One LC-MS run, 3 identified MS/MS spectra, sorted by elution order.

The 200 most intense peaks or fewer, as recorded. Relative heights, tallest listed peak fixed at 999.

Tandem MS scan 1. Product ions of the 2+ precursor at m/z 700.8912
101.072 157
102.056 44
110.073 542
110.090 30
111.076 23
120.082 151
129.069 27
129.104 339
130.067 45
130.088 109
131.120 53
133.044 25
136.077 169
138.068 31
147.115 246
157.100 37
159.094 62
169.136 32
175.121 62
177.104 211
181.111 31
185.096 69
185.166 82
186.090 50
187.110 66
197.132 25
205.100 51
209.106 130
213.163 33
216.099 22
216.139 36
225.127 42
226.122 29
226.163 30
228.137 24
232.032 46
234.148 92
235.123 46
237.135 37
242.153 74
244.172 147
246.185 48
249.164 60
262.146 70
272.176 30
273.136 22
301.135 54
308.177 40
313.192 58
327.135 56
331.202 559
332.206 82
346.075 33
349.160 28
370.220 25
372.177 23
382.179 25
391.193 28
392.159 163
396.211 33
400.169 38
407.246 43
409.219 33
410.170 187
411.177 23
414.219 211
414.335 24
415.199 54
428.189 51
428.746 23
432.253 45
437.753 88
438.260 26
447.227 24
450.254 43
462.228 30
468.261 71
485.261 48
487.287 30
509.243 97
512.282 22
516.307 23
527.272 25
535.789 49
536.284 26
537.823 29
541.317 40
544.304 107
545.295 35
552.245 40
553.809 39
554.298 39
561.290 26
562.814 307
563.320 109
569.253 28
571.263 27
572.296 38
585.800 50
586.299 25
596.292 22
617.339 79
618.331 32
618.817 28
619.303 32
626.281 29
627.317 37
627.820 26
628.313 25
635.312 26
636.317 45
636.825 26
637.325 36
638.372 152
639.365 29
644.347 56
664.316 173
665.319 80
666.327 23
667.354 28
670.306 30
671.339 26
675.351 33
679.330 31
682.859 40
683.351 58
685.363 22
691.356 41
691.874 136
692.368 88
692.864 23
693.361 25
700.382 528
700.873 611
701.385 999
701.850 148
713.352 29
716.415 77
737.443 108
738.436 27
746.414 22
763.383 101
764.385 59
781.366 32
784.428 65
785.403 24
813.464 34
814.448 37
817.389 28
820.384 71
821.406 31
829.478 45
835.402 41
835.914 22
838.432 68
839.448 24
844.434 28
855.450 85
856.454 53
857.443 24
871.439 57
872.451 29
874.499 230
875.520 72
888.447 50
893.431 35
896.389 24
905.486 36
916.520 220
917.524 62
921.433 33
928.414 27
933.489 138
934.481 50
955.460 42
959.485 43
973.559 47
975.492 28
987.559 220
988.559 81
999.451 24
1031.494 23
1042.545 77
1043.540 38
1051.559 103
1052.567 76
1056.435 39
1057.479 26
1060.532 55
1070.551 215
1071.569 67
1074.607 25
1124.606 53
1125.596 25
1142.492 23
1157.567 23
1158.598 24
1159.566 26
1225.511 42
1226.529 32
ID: IYHASLVGQTSPK 98%
Monoisotopic mass: 1399.7460 Da
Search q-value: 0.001
Protein: Nucleolar protein 58 (NOP58, Q9Y2X3)
Protein positions: 341-353
Peak annotations: 147.115 is y1 +K, 244.172 is y2 +P, 331.202 is y3 +S, 432.253 is y4 +T, 617.339 is y6 +GQ, 716.415 is y7 +V, 829.478 is y8 +L, 916.520 is y9 +S, 987.559 is y10 +A, 1124.606 is y11 +H, 562.814 is y11(2+), 644.347 is y12(2+) +Y, 414.219 is b3 +IYH, 572.296 is b5 +AS, 685.363 is b6 +L, 784.428 is b7 +V, 485.261 is b9(2+) +GQ, 535.789 is b10(2+) +T, 129.104 is y1-H2O, 130.088 is y1-NH3, 313.192 is y3-H2O, 450.254 is y9-NH3(2+), 553.809 is y11-H2O(2+), 554.298 is y11-NH3(2+), 396.211 is b3-H2O, 667.354 is b6-H2O, 527.272 is b10-NH3(2+), 249.164 is a2, 691.874 is precursor-H2O(2+), 101.072 is Imm-Q, 110.073 is Imm-H, 136.077 is Imm-Y, 111.076 is Imm-H isotope, 332.206 is y3 isotope, 563.320 is y11(2+) isotope, 917.524 is y9 isotope, 988.559 is y10 isotope

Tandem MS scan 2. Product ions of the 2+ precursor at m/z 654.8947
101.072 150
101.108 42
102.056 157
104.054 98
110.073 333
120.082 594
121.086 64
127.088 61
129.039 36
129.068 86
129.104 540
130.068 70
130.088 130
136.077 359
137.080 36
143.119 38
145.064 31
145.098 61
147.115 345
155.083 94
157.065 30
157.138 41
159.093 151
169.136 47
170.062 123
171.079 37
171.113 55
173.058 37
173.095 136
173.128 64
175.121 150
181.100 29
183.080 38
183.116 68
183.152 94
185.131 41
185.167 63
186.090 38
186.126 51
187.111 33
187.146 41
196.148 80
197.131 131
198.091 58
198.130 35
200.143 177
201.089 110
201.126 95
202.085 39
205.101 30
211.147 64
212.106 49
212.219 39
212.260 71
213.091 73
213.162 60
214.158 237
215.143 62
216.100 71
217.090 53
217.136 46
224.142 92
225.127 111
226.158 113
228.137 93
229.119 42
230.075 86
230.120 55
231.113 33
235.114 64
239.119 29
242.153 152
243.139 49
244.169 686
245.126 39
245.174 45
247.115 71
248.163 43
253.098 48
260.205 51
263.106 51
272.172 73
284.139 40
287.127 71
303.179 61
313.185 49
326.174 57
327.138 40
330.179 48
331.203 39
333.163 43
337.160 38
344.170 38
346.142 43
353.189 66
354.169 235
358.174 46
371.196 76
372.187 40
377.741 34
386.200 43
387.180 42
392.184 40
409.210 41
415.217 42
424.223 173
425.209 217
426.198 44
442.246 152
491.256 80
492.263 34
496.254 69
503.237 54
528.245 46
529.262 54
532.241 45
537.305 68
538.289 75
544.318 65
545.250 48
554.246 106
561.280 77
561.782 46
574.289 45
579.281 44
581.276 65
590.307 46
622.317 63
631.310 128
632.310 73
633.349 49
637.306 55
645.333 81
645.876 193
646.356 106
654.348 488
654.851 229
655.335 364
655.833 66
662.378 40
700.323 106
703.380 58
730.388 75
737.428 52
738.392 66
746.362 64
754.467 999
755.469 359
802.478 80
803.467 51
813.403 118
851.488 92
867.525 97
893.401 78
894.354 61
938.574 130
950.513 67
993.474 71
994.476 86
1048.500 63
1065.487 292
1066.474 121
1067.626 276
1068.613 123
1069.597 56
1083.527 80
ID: QIEAIPLALQGR 99%
Monoisotopic mass: 1307.7561 Da
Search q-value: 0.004
Protein: Probable ATP-dependent RNA helicase DDX47 (DDX47, Q9H0S4)
Protein positions: 51-62
Peak annotations: 175.121 is y1 +R, 544.318 is y5, 754.467 is y7 +PL, 377.741 is y7(2+), 867.525 is y8 +I, 938.574 is y9 +A, 1067.626 is y10 +E, 242.153 is b2 +QI, 371.196 is b3 +E, 737.428 is y7-NH3, 224.142 is b2-H2O, 225.127 is b2-NH3, 353.189 is b3-H2O, 354.169 is b3-NH3, 424.223 is b4-H2O, 425.209 is b4-NH3, 537.305 is b5-H2O, 538.289 is b5-NH3, 101.072 is a1, 214.158 is a2, 645.876 is precursor-H2O(2+), 102.056 is Imm-E, 755.469 is y7 isotope

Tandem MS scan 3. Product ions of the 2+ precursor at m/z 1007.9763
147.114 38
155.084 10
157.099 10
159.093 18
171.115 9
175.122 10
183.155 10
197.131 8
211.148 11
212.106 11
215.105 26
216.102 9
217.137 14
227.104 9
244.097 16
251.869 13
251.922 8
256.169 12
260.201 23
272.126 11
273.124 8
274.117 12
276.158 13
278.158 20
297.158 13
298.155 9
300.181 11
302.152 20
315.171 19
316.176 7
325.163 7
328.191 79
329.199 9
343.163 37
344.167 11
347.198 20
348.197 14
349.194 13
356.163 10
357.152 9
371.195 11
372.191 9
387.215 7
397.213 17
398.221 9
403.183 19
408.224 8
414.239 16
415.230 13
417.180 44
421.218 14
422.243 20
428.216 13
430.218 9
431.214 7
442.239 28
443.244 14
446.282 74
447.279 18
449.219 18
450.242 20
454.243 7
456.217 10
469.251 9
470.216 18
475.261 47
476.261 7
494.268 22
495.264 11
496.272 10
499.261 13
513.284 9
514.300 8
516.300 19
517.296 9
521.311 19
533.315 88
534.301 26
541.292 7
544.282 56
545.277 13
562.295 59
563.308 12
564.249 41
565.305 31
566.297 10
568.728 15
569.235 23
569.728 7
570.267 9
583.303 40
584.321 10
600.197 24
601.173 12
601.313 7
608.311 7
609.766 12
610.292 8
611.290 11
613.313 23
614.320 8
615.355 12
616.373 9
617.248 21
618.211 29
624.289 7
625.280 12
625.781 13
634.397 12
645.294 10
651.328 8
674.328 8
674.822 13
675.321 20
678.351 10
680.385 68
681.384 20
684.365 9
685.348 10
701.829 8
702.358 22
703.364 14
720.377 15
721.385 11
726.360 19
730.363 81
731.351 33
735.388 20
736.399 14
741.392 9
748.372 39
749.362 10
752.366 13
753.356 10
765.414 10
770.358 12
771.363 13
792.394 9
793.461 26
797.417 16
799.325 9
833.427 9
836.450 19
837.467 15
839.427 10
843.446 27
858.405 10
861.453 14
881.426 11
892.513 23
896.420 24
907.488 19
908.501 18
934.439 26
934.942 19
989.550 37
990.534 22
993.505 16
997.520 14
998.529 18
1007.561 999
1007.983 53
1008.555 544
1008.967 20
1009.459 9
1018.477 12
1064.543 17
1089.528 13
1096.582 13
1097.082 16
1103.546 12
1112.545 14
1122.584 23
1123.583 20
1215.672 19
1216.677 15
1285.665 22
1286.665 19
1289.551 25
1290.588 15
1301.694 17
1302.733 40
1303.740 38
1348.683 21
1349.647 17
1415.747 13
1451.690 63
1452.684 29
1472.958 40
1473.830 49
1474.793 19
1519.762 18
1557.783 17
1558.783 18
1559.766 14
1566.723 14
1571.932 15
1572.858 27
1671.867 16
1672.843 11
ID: FPGFDPNQDAEALYTAMK 99%
Monoisotopic mass: 2013.9142 Da
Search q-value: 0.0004
Protein: Annexin A6 (ANXA6, P08133)
Protein positions: 17-34
Peak annotations: 147.114 is y1 +K, 278.158 is y2 +M, 349.194 is y3 +A, 450.242 is y4 +T, 613.313 is y5 +Y, 797.417 is y7 +AL, 997.520 is y9 +AE, 499.261 is y9(2+), 1112.545 is y10 +D, 1451.690 is y13 +PNQ, 726.360 is y13(2+), 1566.723 is y14 +D, 934.439 is y17(2+) +PGF, 302.152 is b3 +FPG, 449.219 is b4 +F, 564.249 is b5 +D, 1289.551 is b12, 431.214 is b4-H2O, 217.137 is a2, 614.320 is y5 isotope, 934.942 is y17(2+) isotope, 1452.684 is y13 isotope

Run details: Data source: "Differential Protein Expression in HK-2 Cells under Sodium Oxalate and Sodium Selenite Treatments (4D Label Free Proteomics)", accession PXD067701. organism=Homo sapiens. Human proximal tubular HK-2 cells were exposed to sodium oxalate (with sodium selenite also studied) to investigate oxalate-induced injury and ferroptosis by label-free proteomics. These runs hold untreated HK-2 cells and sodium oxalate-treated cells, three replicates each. Sample details: strain: HK-2; material: cells; treatment: sodium oxalate. Protein cleavage by trypsin. Setup: Q Exactive, HCD.